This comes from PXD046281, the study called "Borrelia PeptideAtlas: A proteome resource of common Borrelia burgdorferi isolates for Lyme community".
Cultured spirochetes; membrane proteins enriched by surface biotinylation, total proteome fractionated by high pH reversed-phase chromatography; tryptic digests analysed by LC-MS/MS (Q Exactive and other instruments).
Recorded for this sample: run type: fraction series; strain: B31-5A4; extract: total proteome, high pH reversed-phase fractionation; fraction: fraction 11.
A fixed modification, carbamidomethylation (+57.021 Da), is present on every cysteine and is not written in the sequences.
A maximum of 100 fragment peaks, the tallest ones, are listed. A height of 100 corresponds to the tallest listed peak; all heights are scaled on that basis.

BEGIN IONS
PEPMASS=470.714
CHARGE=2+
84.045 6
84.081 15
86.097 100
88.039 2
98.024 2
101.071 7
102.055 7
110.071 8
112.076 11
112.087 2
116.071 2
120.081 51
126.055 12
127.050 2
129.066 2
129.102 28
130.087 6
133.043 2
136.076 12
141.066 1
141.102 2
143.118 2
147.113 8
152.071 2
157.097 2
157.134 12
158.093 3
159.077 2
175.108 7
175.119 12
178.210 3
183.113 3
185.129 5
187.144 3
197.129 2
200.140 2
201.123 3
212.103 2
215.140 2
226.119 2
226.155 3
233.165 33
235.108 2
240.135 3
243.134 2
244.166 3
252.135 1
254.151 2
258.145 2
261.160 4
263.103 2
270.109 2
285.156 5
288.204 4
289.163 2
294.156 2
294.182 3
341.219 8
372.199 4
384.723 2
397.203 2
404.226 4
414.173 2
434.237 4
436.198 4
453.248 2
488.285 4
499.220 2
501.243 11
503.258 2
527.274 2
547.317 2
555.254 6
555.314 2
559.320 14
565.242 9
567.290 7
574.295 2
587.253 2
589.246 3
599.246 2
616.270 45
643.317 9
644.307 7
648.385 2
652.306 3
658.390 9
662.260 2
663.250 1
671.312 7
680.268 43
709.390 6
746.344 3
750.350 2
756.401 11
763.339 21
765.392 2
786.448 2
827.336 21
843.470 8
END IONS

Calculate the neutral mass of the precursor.
Neutral mass = 2 × (m/z − 1.00728) = 939.413 Da.

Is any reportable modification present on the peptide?
Yes, the peptide is modified: oxidation on M5.

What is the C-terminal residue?
Residue: arginine (R).

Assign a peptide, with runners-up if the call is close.
LFDEM(ox)NR
Match confidence: very high

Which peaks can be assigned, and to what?
Imm-E-H2O: 84.045
Imm-L/I: 86.097
Imm-D: 88.039
Imm-E: 102.055
Imm-R-NH3: 112.087
Imm-F: 120.081
y1-NH3: 158.093
y1: 175.119
a2: 233.165
b2: 261.160
y2: 289.163
y3-CH4SO: 372.199
y6^2: 414.173
y3: 436.198
y4-CH4SO: 501.243
y4: 565.242
y5-CH4SO: 616.270
y5-H2O: 662.260
y5: 680.268
y6-CH4SO: 763.339
y6: 827.336

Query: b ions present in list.
b2.

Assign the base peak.
The identity of the m/z 86.097 peak is Imm-L/I: the immonium ion of leucine or isoleucine.

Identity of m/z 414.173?
m/z 414.173 is due to y6^2, that is, the last 6 residues (FDEMNR), charge 2+.

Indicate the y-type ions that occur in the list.
y1, y2, y3, y4, y5 and y6.